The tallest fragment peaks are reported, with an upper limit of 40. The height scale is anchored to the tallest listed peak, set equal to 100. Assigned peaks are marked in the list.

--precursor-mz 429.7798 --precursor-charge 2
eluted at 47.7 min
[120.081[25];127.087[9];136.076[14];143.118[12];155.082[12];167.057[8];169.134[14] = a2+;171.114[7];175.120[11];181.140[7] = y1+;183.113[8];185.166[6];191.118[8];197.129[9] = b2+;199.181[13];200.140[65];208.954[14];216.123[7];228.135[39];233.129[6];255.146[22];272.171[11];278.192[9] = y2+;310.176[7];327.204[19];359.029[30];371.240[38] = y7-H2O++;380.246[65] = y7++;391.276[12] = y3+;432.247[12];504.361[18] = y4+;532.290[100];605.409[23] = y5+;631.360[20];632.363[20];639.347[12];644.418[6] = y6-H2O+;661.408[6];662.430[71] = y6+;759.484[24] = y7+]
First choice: VPGTLLPR[Label:13C(6)]
Posterior probability: 0.99
Other candidates: nothing close
Calculated mass: 857.5430 Da | Intensity explained: 36% | Bonds covered: 7 of 7 | Species: Homo sapiens | Precursor neutral mass: 857.545 Da | Order taken from the database: none

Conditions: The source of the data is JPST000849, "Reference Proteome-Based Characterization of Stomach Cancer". In terms of species, the sample is from Homo sapiens. Sample details: strain: MKN-74; material: cells; health: stomach cancer; fraction: fraction 7. The protease here was trypsin. Instrument: Q Exactive (fragmentation by HCD).